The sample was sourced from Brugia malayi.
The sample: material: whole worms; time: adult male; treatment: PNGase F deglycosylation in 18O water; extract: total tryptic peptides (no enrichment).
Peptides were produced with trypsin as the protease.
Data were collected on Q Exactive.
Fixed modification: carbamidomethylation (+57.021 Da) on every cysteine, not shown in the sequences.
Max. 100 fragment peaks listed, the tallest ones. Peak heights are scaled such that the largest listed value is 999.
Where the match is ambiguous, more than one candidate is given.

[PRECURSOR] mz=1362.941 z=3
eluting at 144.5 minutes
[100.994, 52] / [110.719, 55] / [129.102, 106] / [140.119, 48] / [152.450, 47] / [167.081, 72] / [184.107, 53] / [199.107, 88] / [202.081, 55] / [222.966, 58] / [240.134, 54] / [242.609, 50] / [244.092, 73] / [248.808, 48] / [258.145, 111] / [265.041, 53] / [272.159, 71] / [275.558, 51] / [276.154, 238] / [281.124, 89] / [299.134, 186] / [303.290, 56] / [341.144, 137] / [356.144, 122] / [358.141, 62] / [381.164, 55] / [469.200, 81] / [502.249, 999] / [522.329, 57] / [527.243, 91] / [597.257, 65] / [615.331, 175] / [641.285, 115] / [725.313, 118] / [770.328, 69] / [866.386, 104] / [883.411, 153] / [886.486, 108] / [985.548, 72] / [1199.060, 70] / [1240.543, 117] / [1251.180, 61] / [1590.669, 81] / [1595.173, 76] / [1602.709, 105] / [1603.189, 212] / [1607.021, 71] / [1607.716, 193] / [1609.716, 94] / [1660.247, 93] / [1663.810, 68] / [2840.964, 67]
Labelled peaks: y(2) +EK 276.154 | y(4) +PE 502.249 | y(5) +L 615.331 | y(8) +SAL 886.486 | y(9) +V 985.548 | y(22)++ 1240.543 | y(28)++ 1602.709 | b(2) +NE 244.092 | b(3) +P 341.144 | b(6) +SNV 641.285 | b(7) +E 770.328 | b(8) +L 883.411 | b(14) 1607.716 | y(1)-H2O 129.102 | y(2)-H2O 258.145 | b(8)-NH3 866.386 | internal SN 202.081 | internal SAL 272.159 | internal PSN-H2O 281.124 | internal PSN 299.134 | internal PEE 356.144 | internal PME 358.141 | internal PNEQ 469.200 | internal PSNVE 527.243 | internal PNEQQ 597.257 | internal PNEQQQ 725.313
Putative peptide: NEPSNVELPNEQQQPMECGNEAEENSFVSALLPEEK
Conf.: 0.90
Mods: only the fixed ones; Formula: C170H264N46O67S2; Monoisotopic mass: 4085.8106 Da; Cleavages seen: 11 of 35; Source protein: Bm5950, isoform a (Bm5950, A0A0J9XPZ5); Species: Brugia malayi; Order taken from the database: N1-E2, S4-V6, P9-Q14, P15-F27, S29-L31, P33-E34, E35-K36